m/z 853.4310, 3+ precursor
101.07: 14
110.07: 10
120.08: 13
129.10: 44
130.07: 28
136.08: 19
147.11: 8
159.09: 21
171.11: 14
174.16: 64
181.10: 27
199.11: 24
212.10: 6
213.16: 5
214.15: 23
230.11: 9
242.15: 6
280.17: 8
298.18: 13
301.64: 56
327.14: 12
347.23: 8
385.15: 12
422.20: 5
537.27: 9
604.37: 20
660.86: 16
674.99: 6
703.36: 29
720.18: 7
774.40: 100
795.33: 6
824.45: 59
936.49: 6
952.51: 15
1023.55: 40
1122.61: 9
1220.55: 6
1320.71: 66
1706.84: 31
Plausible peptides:
1) QITQTYWDTTPTVAQGYSGLSIK (confidence 90%)
Modifications: none; Elemental formula: C115H176N28O38; Mass error: +0.4 ppm; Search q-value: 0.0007; Measured neutral mass: 2557.271 Da
Assigned peaks:
y13: 1320.71
y8: 824.45
y1-H2O: 129.10
y10: 1023.55
a2: 214.15
W immonium: 159.09
y6: 604.37
Y immonium: 136.08
y13(2+): 660.86
y9: 952.51
a1: 101.07
internal-PTV: 298.18
y11: 1122.61
y1: 147.11
internal-PTV-H2O: 280.17
y3: 347.23
b2: 242.15
b10-H2O: 1220.55

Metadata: The sample was prepared from Xenopus laevis. Sample details: material: calvaria bone (frontoparietal); time: stage NF60 (metamorphic tadpole). Protein digestion was performed with trypsin. Measurements were performed with Q Exactive HF-X as the instrument. Fragments with a clear isotope pattern were recalculated as singly charged ions.